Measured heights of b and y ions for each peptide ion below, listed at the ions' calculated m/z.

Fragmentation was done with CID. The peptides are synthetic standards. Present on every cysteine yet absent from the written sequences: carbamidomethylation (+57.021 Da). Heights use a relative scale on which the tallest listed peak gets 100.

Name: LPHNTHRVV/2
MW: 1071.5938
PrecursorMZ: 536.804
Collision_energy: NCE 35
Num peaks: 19
211.144 1 b2
217.155 1 y2
282.150 1 b5^2+
306.185 1 y5^2+
348.203 1 b3
363.206 2 y6^2+
373.256 4 y3
428.730 9 b7^2+
431.736 100 y7^2+
462.246 2 b4
478.265 10 b8^2+
480.262 12 y8^2+
510.315 3 y4
563.294 1 b5
611.362 3 y5
700.353 1 b6
725.405 5 y6
856.454 1 b7
862.464 2 y7

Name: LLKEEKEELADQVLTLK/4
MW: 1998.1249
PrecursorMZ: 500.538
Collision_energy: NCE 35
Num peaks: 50
147.113 2 y1
178.139 1 b3^2+
181.126 1 y3^2+
227.175 8 b2
237.668 4 y4^2+
260.197 5 y2
287.202 4 y5^2+
290.836 1 b7^3+
307.181 1 b5^2+
351.231 6 y6^2+
355.270 6 b3
361.245 21 y3
371.229 10 b6^2+
371.545 10 b9^3+
395.224 12 b10^3+
408.745 9 y7^2+
433.566 19 b11^3+
444.263 39 y8^2+
474.329 84 y4
476.252 55 b12^3+
484.313 15 b4
546.970 9 b14^3+
556.814 7 b9^2+
565.327 2 y10^2+
573.397 28 y5
580.652 4 b15^3+
591.660 7 y15^3+
592.332 13 b10^2+
613.356 1 b5
618.347 4 b16^3+
629.354 9 y16^3+
629.848 21 y11^2+
649.846 25 b11^2+
693.896 10 y12^2+
701.456 10 y6
713.875 100 b12^2+
741.451 2 b6
758.417 4 y13^2+
763.409 27 b13^2+
816.483 5 y7
819.951 2 b14^2+
822.938 1 y14^2+
870.475 1 b15^2+
870.493 1 b7
887.520 6 y8
943.528 1 y16^2+
999.536 1 b8
1000.604 1 y9
1129.646 1 y10
1183.657 1 b10

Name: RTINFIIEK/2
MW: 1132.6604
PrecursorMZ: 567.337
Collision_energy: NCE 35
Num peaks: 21
243.145 3 b4^2+
258.156 35 b2
276.155 22 y2
316.679 2 b5^2+
325.200 1 y5^2+
371.240 3 b3
373.221 8 b6^2+
389.239 24 y3
429.763 2 b7^2+
485.283 12 b4
489.287 1 y8^2+
494.285 1 b8^2+
502.324 6 y4
632.352 36 b5
649.392 3 y5
745.436 84 b6
763.435 2 y6
858.520 100 b7
876.519 2 y7
977.567 5 y8
987.562 63 b8